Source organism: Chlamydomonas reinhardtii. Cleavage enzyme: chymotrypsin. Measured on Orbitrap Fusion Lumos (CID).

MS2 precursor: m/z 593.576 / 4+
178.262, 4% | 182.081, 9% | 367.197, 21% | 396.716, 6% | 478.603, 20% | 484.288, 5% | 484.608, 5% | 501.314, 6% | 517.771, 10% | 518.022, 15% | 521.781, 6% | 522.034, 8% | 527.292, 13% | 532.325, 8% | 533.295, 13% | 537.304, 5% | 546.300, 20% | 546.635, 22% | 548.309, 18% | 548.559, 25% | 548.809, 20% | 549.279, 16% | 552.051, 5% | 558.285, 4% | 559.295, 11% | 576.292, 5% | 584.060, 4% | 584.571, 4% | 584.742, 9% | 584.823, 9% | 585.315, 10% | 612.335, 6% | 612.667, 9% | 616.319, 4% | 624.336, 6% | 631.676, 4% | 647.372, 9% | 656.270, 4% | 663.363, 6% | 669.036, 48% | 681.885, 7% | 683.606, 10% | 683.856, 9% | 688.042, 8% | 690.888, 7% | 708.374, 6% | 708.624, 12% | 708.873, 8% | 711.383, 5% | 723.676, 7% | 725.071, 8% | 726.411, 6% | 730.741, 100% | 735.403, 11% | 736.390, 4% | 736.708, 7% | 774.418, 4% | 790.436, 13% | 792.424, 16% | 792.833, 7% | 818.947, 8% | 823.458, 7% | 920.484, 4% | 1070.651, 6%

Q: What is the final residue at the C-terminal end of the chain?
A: Y (tyrosine).

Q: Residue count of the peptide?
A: Peptide length = 23 residues.

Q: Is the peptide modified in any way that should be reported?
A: No, none.

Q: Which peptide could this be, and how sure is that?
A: LVRDQRLGANVASAQGPTGLGKY
Certainty: very strong
Could also be: n/a

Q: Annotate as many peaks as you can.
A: y1 at 182.081, y3 at 367.197, y8++ at 396.716, b4 at 484.288, b14+++ at 484.608, b15+++ at 527.292, y5 at 537.304, b16+++ at 546.300, b16+++ 13C at 546.635, y13-NH3++ at 616.319, b12++ at 647.372, b20+++ at 669.036, b13-H2O++ at 681.885, b21+++ at 688.042, b13++ at 690.888, b14++ at 726.411, b22+++ at 730.741, y7 at 735.403, y8-H2O at 774.418, b15++ at 790.436, y8 at 792.424, b16++ at 818.947, y9 at 920.484

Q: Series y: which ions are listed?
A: y1, y3, y5, y7, y8 and y9.

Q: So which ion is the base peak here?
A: Identity of m/z 730.741: b22+++ - the first 22 residues (LVRDQRLGANVASAQGPTGLGK), charge 3+.

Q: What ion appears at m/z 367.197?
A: What appears at m/z 367.197 is y3, namely the last 3 residues (GKY), charge 1+.

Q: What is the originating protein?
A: Photosystem II CP43 reaction center protein (psbC, P10898), residues 306 to 328.